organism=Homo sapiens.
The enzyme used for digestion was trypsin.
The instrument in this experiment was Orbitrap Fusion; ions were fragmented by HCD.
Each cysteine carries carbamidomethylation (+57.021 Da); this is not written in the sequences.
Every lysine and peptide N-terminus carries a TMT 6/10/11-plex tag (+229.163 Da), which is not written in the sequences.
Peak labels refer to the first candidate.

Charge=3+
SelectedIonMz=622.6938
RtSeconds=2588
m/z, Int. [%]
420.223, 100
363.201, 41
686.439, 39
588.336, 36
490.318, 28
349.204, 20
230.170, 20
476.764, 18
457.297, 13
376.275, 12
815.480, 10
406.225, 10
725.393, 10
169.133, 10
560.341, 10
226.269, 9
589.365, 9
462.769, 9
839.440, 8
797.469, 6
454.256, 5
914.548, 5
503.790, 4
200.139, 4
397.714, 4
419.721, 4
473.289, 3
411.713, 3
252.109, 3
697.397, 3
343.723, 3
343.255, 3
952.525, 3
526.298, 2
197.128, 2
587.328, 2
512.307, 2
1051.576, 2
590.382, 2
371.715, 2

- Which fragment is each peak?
  169.133: int(PV-CO), 197.128: int(PV), 230.170: whole tag, 252.109: int(HN), 343.255: b1, 343.723: y4++, 363.201: b4++, 376.275: y1, 411.713: b5-NH3++, 420.223: b5++, 457.297: b2, 473.289: y2-NH3, 476.764: b6++, 490.318: y2, 526.298: b7++, 560.341: a3, 588.336: b3, 686.439: y4, 697.397: a4, 725.393: b4, 797.469: y5-H2O, 815.480: y5, 839.440: b5, 914.548: y6, 952.525: b6

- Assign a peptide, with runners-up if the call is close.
  LNMHNLVEPVNK
Posterior probability: 99%

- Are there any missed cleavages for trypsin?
  No missed sites.

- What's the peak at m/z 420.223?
  You are looking at b5++ at m/z 420.223, which corresponds to the first 5 residues (LNMHN), charge 2+.